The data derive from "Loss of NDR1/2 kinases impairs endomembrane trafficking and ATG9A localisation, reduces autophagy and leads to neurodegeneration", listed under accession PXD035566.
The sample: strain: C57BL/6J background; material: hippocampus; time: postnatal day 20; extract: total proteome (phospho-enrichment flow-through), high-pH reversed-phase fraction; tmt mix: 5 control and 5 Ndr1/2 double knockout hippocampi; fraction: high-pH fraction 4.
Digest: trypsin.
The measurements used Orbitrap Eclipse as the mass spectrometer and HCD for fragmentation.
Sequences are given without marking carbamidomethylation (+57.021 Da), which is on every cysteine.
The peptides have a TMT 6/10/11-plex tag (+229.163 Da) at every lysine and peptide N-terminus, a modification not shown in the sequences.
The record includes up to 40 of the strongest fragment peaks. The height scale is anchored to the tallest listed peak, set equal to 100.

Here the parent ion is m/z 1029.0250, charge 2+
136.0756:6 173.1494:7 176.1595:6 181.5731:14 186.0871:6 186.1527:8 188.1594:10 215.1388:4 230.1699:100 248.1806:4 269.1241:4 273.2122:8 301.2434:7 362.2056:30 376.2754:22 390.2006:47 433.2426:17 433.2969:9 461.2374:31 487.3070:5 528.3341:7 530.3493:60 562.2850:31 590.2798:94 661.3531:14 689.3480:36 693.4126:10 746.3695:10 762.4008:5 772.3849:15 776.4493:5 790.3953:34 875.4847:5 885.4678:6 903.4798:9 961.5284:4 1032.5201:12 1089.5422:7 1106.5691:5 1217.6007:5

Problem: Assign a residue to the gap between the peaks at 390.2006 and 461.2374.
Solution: Gap of 71.0368 observed, consistent with residue mass 71.0371 for alanine (A).

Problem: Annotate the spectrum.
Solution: 376.2754 [y1 +K], 433.2969 [y2 +G], 530.3493 [y3 +P], 693.4126 [y4 +Y], 390.2006 [b1 +C], 461.2374 [b2 +A], 590.2798 [b3 +E], 689.3480 [b4 +V], 790.3953 [b5 +T], 903.4798 [b6 +L], 1032.5201 [b7 +E], 1089.5422 [b8 +G], 1217.6007 [b9 +Q], 776.4493 [y5-CH4SO], 961.5284 [y7-CH4SO], 772.3849 [b5-H2O], 885.4678 [b6-H2O], 362.2056 [a1], 433.2426 [a2], 562.2850 [a3], 661.3531 [a4], 762.4008 [a5], 875.4847 [a6], 186.0871 [internal GQ], 215.1388 [internal TL], 136.0756 [imm(Y)], 230.1699 [intact tag]

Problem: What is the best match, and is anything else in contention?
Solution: CAEVTLEGQM[Oxidation]YPGK [very strong, 99%]

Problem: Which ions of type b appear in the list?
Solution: b1, b2, b3, b4, b5, b6, b7, b8 and b9.

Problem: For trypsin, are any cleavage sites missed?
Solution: No site was missed.

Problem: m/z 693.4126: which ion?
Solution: mz=693.4126; ion=y4; description=the last 4 residues (YPGK), charge 1+

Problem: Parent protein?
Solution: LRP chaperone MESD (Mesd, Q9ERE7), residues 171 to 184.